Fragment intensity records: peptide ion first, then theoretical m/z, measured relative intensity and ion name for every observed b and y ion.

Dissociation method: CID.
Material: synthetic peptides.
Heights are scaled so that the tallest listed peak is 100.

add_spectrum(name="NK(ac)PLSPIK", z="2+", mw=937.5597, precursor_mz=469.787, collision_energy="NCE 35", mz_array=np.array([285.1557, 357.2496, 412.7657, 444.2816, 495.2926, 557.3657, 582.3246, 654.4185, 792.4614]), intensity_array=np.array([64, 4, 4, 5, 2, 1, 1, 100, 2]), annotation=["b2", "y3", "y7 2+", "y4", "b4", "y5", "b5", "y6", "b7"])

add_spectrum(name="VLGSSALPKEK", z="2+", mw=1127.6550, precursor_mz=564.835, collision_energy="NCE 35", mz_array=np.array([213.1598, 270.1812, 276.1554, 357.2133, 386.7318, 404.2504, 430.2478, 444.2453, 458.7585, 491.7820, 501.3031, 515.2824, 614.3872, 628.3665, 685.4243, 772.4564, 853.5142, 859.4883, 916.5098, 982.5568, 1029.5939]), intensity_array=np.array([16, 4, 2, 4, 3, 3, 4, 1, 66, 2, 64, 56, 18, 10, 20, 29, 1, 11, 100, 8, 3]), annotation=["b2", "b3", "y2", "b4", "y7 2+", "y3", "y8 2+", "b5", "y9 2+", "b10 2+", "y4", "b6", "y5", "b7", "y6", "y7", "b9", "y8", "y9", "b10", "y10"])

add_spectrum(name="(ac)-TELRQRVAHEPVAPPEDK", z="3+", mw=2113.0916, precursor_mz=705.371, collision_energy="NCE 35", mz_array=np.array([244.6212, 262.1397, 413.7301, 488.2351, 498.7829, 542.2933, 559.7775, 567.3123, 585.2878, 631.8336, 656.3250, 680.3600, 722.8808, 729.8942, 765.4128, 813.9391, 852.4462, 862.4656, 926.9869, 981.4888, 984.5003, 986.0240, 1262.6600]), intensity_array=np.array([1, 10, 2, 6, 2, 2, 1, 22, 27, 35, 7, 1, 2, 23, 100, 10, 13, 3, 92, 1, 56, 19, 1]), annotation=["y4 2+", "y2", "b6 2+", "y4", "b8 2+", "b4", "y10 2+", "b9 2+", "y5", "b10 2+", "y6", "b11 2+", "y13 2+", "b12 2+", "b13 2+", "b14 2+", "y8", "b15 2+", "b16 2+", "y9", "b17 2+", "y17 2+", "b10"])

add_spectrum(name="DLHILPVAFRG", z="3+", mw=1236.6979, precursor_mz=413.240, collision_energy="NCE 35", mz_array=np.array([225.6266, 232.1404, 296.6763, 323.6872, 345.2027, 379.2088, 394.7369, 430.2554, 450.2459, 479.2613, 505.3007, 549.3143, 592.3453, 646.3671, 689.3981, 788.4665]), intensity_array=np.array([14, 2, 4, 58, 100, 30, 52, 24, 100, 3, 1, 13, 30, 13, 14, 9]), annotation=["y4 2+", "y2", "b5 2+", "y6 2+", "b6 2+", "y3", "b7 2+", "b8 2+", "y4", "b4", "y9 2+", "y5", "b5", "y6", "b6", "b7"])

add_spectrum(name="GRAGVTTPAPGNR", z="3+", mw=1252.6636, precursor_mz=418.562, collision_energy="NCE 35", mz_array=np.array([222.1217, 306.1666, 322.1797, 356.6905, 370.7061, 406.2247, 443.2361, 514.2732, 542.3045, 611.3260, 643.3522, 811.4421]), intensity_array=np.array([8, 68, 11, 4, 3, 100, 23, 2, 2, 19, 28, 3]), annotation=["y4 2+", "y6 2+", "b7 2+", "y7 2+", "b8 2+", "b9 2+", "y4", "y5", "b6", "y6", "b7", "b9"])

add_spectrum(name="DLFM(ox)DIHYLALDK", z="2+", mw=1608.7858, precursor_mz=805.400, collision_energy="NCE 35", mz_array=np.array([262.1397, 361.7078, 375.2238, 376.1867, 446.2609, 523.2221, 544.2928, 559.3450, 618.2919, 638.2490, 674.8339, 691.3447, 722.4083, 747.8867, 751.3331, 859.4672, 888.3920, 972.5513, 1051.4553, 1087.5782, 1164.5394, 1234.6136, 1235.5765, 1348.6606, 1381.6820, 1463.6875]), intensity_array=np.array([12, 3, 16, 16, 31, 6, 3, 25, 25, 16, 3, 100, 47, 56, 16, 72, 25, 31, 25, 47, 38, 25, 50, 31, 6, 31]), annotation=["y2", "y6 2+", "y3", "b3", "y4", "b4", "y9 2+", "y5", "b10 2+", "b5", "b11 2+", "y11 2+", "y6", "y12 2+", "b6", "y7", "b7", "y8", "b8", "y9", "b9", "y10", "b10", "b11", "y11", "b12"])

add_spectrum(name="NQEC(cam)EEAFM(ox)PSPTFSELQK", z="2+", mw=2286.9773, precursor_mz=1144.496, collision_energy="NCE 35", mz_array=np.array([604.3301, 661.2246, 751.3985, 790.2672, 852.4462, 861.3043, 878.9086, 949.4989, 958.9239, 1008.3727, 1023.4452, 1036.5310, 1087.4745, 1133.5837, 1155.4081, 1252.4609, 1280.6191, 1339.4929, 1427.6875, 1498.7246, 1537.5934, 1627.7672, 1684.6617, 1756.8098, 1900.7365, 1916.8405]), intensity_array=np.array([8, 3, 5, 4, 1, 7, 1, 28, 2, 19, 6, 5, 4, 100, 8, 1, 47, 9, 25, 16, 3, 5, 3, 3, 2, 3]), annotation=["y5", "b5", "y6", "b6", "y7", "b7", "y15 2+", "y8", "y16 2+", "b8", "y17 2+", "y9", "y18 2+", "y10", "b9", "b10", "y11", "b11", "y12", "y13", "b13", "y14", "b14", "y15", "b16", "y16"])

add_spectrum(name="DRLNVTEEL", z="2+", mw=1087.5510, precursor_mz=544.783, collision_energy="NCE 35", mz_array=np.array([261.1445, 272.1353, 385.2194, 390.1871, 414.7141, 479.2354, 491.2348, 499.2623, 590.3032, 598.3307, 699.3784, 704.3461, 817.4302, 828.4210, 957.4636]), intensity_array=np.array([12, 3, 3, 6, 7, 100, 43, 10, 4, 55, 19, 2, 3, 44, 35]), annotation=["y2", "b2", "b3", "y3", "b7 2+", "b8 2+", "y4", "b4", "y5", "b5", "b6", "y6", "y7", "b7", "b8"])

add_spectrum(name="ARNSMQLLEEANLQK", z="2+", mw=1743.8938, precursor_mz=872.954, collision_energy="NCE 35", mz_array=np.array([275.1714, 342.1884, 388.2554, 401.2054, 429.2205, 457.7475, 472.7560, 502.2984, 522.2687, 529.2980, 560.2609, 573.3355, 586.7900, 593.3273, 622.3086, 658.8476, 679.3301, 688.3195, 702.3781, 735.8721, 759.3851, 799.9014, 801.4036, 831.4207, 837.4356, 914.4877, 944.5048, 1043.5303, 1057.5887, 1172.5729, 1185.6473, 1243.6100, 1316.6879, 1357.6528, 1403.7198, 1470.7369, 1517.7628, 1598.7955]), intensity_array=np.array([6, 2, 12, 6, 8, 4, 4, 12, 8, 8, 23, 29, 12, 6, 8, 17, 15, 29, 48, 46, 17, 12, 46, 52, 23, 92, 25, 100, 21, 75, 21, 50, 8, 54, 6, 62, 6, 31]), annotation=["y2", "b3", "y3", "b7 2+", "b4", "b8 2+", "y8 2+", "y4", "b9 2+", "y9 2+", "b5", "y5", "b10 2+", "y10 2+", "b11 2+", "y11 2+", "b12 2+", "b6", "y6", "b13 2+", "y13 2+", "b14 2+", "b7", "y7", "y14 2+", "b8", "y8", "b9", "y9", "b10", "y10", "b11", "y11", "b12", "y12", "b13", "y13", "b14"])

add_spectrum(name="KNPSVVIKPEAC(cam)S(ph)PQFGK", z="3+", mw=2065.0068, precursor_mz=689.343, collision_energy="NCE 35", mz_array=np.array([204.1343, 243.1452, 313.1870, 340.1979, 351.2027, 369.7291, 372.1598, 427.2299, 433.7766, 479.2613, 482.3029, 487.6937, 526.2984, 546.8242, 552.2150, 576.3140, 582.3428, 600.7414, 625.3668, 662.3581, 664.7889, 721.3309, 738.4509, 743.3124, 745.8573, 770.8651, 794.3837, 820.3993, 858.4130, 863.9153, 866.5458, 903.3430, 912.4417, 931.9471, 960.4579, 963.5986, 969.4632, 974.3801, 1092.6411, 1103.4227, 1200.4755, 1328.5704]), intensity_array=np.array([3, 14, 2, 1, 15, 2, 2, 3, 1, 4, 4, 4, 11, 8, 23, 78, 6, 69, 21, 19, 22, 28, 39, 5, 8, 33, 2, 13, 13, 92, 32, 11, 100, 4, 15, 2, 49, 11, 1, 10, 33, 4]), annotation=["y2", "b2", "b6 2+", "b3", "y3", "b7 2+", "y6 2+", "b4", "b8 2+", "y4", "b9 2+", "y8 2+", "b5", "b10 2+", "y9 2+", "y5", "b11 2+", "y10 2+", "b6", "b12 2+", "y11 2+", "y12 2+", "b7", "y6", "b13 2+", "y13 2+", "b14 2+", "y14 2+", "b15 2+", "y15 2+", "b8", "y7", "y16 2+", "b16 2+", "b17 2+", "b9", "y17 2+", "y8", "b10", "y9", "y10", "y11"])

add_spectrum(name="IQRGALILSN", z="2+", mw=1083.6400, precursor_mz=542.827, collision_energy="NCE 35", mz_array=np.array([220.0928, 242.1499, 333.1768, 376.7425, 398.2510, 433.2845, 446.2609, 455.2725, 476.8005, 486.2853, 526.3096, 559.3450, 639.3937, 687.4036, 752.4777, 843.5047, 865.5618, 952.5938]), intensity_array=np.array([37, 3, 46, 5, 5, 10, 15, 2, 45, 15, 13, 5, 24, 2, 100, 8, 76, 23]), annotation=["y2", "b2", "y3", "b7 2+", "b3", "b8 2+", "y4", "b4", "b9 2+", "y9 2+", "b5", "y5", "b6", "y7", "b7", "y8", "b8", "b9"])

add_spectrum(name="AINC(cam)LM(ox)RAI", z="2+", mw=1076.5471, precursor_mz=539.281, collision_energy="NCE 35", mz_array=np.array([185.1284, 203.1390, 299.1714, 359.2401, 390.1988, 438.2149, 447.2202, 459.2020, 473.7335, 503.7623, 506.2755, 572.2861, 619.3596, 719.3215, 779.3903, 875.4226, 893.4332, 946.4597]), intensity_array=np.array([5, 3, 4, 22, 2, 13, 78, 4, 100, 4, 20, 4, 13, 12, 13, 7, 28, 10]), annotation=["b2", "y2", "b3", "y3", "y6 2+", "b7 2+", "y7 2+", "b4", "b8 2+", "y8 2+", "y4", "b5", "y5", "b6", "y6", "b7", "y7", "b8"])

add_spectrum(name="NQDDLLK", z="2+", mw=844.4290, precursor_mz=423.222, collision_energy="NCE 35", mz_array=np.array([147.1128, 243.1088, 260.1969, 358.1357, 366.2003, 373.2809, 473.1627, 488.3079, 586.2467, 603.3348, 699.3308, 731.3934]), intensity_array=np.array([20, 30, 8, 4, 16, 6, 3, 8, 3, 100, 6, 4]), annotation=["y1", "b2", "y2", "b3", "y6 2+", "y3", "b4", "y4", "b5", "y5", "b6", "y6"])